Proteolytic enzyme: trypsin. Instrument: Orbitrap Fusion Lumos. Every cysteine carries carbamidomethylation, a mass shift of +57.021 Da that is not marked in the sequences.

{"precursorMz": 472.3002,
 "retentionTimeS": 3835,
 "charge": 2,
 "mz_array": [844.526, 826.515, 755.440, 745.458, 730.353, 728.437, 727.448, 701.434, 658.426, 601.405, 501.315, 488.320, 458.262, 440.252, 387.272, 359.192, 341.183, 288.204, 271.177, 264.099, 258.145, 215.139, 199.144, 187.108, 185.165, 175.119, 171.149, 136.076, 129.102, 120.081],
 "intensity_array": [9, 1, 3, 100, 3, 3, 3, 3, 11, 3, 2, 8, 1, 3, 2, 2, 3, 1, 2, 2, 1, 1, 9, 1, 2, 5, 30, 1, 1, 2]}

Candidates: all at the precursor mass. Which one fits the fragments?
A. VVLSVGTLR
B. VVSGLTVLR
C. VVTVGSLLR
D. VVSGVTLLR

Choose B, VVSGLTVLR. Matched b and y ions stand at 5 for A, 9 for B, 6 for C and 7 for D.

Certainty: 0.99
Peak assignments: [(171.149, "a2+"), (175.119, "y1+"), (187.108, "int VS"), (199.144, "b2+"), (215.139, "int LT"), (258.145, "int SGL"), (271.177, "y2-NH3+"), (288.204, "y2+"), (359.192, "int SGLT"), (387.272, "y3+"), (488.320, "y4+"), (601.405, "y5+"), (658.426, "y6+"), (727.448, "y7-H2O+"), (728.437, "y7-NH3+"), (745.458, "y7+"), (826.515, "y8-H2O+"), (844.526, "y8+")]